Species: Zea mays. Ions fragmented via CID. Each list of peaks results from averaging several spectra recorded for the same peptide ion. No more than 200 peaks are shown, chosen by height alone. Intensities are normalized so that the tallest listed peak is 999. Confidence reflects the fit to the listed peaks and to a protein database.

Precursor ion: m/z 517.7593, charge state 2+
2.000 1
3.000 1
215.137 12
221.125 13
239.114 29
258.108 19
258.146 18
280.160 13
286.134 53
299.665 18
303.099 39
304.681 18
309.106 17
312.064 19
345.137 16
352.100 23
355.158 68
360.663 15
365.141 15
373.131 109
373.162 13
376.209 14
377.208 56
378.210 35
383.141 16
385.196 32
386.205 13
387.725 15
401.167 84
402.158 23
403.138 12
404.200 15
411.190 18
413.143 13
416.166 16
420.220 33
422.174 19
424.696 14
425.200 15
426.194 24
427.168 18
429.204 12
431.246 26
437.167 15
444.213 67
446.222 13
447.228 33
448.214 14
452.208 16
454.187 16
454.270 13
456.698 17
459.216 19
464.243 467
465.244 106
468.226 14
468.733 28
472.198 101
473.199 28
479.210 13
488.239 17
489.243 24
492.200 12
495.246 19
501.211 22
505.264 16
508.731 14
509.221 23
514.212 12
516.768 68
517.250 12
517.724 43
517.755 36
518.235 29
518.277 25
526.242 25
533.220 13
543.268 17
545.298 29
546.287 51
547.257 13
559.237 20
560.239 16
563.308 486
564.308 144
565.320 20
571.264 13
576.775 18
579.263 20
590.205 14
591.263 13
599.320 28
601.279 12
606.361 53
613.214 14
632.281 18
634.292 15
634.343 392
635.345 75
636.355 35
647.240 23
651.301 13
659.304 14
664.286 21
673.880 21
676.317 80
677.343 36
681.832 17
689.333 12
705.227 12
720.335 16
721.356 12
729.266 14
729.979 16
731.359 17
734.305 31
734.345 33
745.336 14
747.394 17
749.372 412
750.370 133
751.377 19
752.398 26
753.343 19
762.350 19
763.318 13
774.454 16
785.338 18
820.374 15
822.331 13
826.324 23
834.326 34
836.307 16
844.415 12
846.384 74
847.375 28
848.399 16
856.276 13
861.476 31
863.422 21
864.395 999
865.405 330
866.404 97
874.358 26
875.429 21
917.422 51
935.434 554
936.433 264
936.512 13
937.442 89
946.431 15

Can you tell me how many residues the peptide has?
10 amino acid residues.

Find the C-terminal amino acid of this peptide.
R (arginine).

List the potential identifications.
VADDAVSTTR - 99%

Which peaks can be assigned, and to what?
- y3+, 377.208
- y4+, 464.243
- y5+, 563.308
- y6+, 634.343
- y7+, 749.372
- y8+, 864.395
- y9+, 935.434
- y9++, 468.226
- b3+, 286.134
- b4+, 401.167
- b5+, 472.198
- b6+, 571.264
- y4-H2O+, 446.222
- y5-H2O+, 545.298
- y5-NH3+, 546.287
- y7-H2O+, 731.359
- y8-H2O+, 846.384
- y8-NH3+, 847.375
- y9-H2O+, 917.422
- y9-H2O++, 459.216
- b5-H2O+, 454.187
- a3+, 258.146
- a4+, 373.162
- a6+, 543.268
- p++, 517.755
- int. ADDA, 373.131
- y4+ M+1, 465.244
- b5+ M+1, 473.199
- y5+ M+1, 564.308
- y5+ M+2, 565.320
- y6+ M+1, 635.345
- y6+ M+2, 636.355
- y7+ M+1, 750.370
- y7+ M+2, 751.377
- y8+ M+1, 865.405
- y8+ M+2, 866.404
- y9+ M+1, 936.433
- y9+ M+2, 937.442